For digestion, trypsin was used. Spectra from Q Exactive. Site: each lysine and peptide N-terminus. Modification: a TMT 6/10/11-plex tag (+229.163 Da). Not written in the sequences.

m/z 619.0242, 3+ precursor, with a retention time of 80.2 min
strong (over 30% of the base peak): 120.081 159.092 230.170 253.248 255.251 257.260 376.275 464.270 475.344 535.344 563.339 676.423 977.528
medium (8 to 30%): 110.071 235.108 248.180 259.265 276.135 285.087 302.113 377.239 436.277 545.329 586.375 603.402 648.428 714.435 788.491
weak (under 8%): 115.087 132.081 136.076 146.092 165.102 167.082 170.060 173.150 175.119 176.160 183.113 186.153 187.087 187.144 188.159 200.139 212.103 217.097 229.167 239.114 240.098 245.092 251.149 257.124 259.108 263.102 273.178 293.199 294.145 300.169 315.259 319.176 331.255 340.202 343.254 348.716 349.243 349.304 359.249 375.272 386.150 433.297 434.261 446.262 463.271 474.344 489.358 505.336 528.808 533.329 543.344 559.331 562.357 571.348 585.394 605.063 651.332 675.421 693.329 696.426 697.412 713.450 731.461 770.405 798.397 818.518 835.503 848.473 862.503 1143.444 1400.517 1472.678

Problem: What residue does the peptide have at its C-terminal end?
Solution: Lysine [K].

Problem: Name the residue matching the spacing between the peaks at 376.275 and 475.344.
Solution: The two peaks differ by 99.069; this matches valine (V), residue mass 99.068.

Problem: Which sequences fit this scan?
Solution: FSVIWDFQQVK (very high)

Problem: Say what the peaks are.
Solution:
- b3, 563.339
- y1, 376.275
- imm(F), 120.081
- b4, 676.423
- b2, 464.270
- b6, 977.528
- y2, 475.344
- whole tag, 230.170
- imm(W), 159.092
- a3, 535.344
- y3, 603.402
- y3-NH3, 586.375
- y4-NH3, 714.435
- b1, 377.239
- internal DF-CO, 235.108
- b3-H2O, 545.329
- a4, 648.428
- internal WD, 302.113
- a2, 436.277
- internal FQ, 276.135
- y4-H2O, 713.450
- a1, 349.243
- b2-H2O, 446.262
- y4, 731.461
- b5, 862.503
- internal DF, 263.102
- y1-NH3, 359.249
- internal QQ, 257.124
- y3-H2O, 585.394
- internal IW, 300.169

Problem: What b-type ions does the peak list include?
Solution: b1, b2, b3, b4, b5 and b6.

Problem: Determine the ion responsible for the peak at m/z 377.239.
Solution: The ion observed at m/z 377.239 is b1. It represents the first residue (F), charge 1+.